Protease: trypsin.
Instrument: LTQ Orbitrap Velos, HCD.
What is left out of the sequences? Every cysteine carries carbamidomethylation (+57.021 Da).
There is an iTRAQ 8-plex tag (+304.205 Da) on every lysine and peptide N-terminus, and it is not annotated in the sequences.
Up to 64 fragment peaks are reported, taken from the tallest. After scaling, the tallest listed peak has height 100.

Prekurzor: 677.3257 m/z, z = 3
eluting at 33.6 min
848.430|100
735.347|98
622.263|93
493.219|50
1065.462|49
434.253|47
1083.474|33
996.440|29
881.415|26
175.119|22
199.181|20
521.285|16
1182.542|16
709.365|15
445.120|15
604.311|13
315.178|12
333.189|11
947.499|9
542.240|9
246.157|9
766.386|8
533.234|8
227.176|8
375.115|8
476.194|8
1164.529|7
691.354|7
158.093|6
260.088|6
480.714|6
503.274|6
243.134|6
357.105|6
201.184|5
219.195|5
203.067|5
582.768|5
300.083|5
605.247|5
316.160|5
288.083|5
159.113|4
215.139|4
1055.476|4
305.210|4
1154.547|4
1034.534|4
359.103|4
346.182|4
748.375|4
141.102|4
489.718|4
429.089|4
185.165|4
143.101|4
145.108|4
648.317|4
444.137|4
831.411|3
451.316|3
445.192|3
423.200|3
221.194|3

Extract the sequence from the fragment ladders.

Taking the precursor at m/z 677.3257 with its charge of 3+, we get a neutral mass of 2028.955 Da.

The y ladder begins at 19.018 (water plus a proton) and is read from the C-terminus:
y1 175.119: +156.101 = R
y2 246.157: +71.038 = A
y3 333.189: +87.032 = S
y4 493.219: +160.030 = C(+57.02)
y5 622.263: +129.044 = E
y6 735.347: +113.084 = L/I
y7 848.430: +113.083 = L/I
y8 947.499: +99.069 = V
y9 1034.534: +87.035 = S
Last y ion to MH+: 995.43 = an open gap

b ions: N-terminus first, starting mass one proton (1.007):
b1 434.253: +433.246 = E with the terminal +304.21
b2 521.285: +87.032 = S
b4 709.365: +188.080 = tentatively G + M, or S + T, order unknown
b5 766.386: +57.021 = G
b6 881.415: +115.029 = D
b7 996.440: +115.025 = D
b8 1083.474: +87.034 = S
b9 1182.542: +99.068 = V

Combined: ES(188.080 Da)GDDSVLLECSAR. These steps give only the mass of each gap. Leu and Ile weigh the same, so both are written L.

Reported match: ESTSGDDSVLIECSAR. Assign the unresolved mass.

- TS: calculated 188.080, observed 188.080
Total: 2028.958 Da calculated, 2028.955 Da from the precursor.

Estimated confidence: 0.99
Annotated peaks: 158.093: y1-NH3, 175.119: y1, 199.181: internal-LI-CO, 203.067: internal-DS, 215.139: internal-IE-CO, 227.176: internal-LI, 243.134: internal-IE, 246.157: y2, 260.088: internal-SGD, 288.083: internal-GDD, 305.210: cleaved tag, 315.178: y3-H2O, 316.160: y3-NH3, 333.189: y3, 375.115: internal-SGDD, 434.253: b1, 476.194: y4-NH3, 493.219: y4, 503.274: b2-H2O, 521.285: b2, 622.263: y5, 691.354: b4-H2O, 709.365: b4, 735.347: y6, 748.375: b5-H2O, 766.386: b5, 831.411: y7-NH3, 848.430: y7, 881.415: b6, 947.499: y8, 996.440: b7, 1034.534: y9, 1055.476: a8, 1065.462: b8-H2O, 1083.474: b8, 1154.547: a9, 1164.529: b9-H2O, 1182.542: b9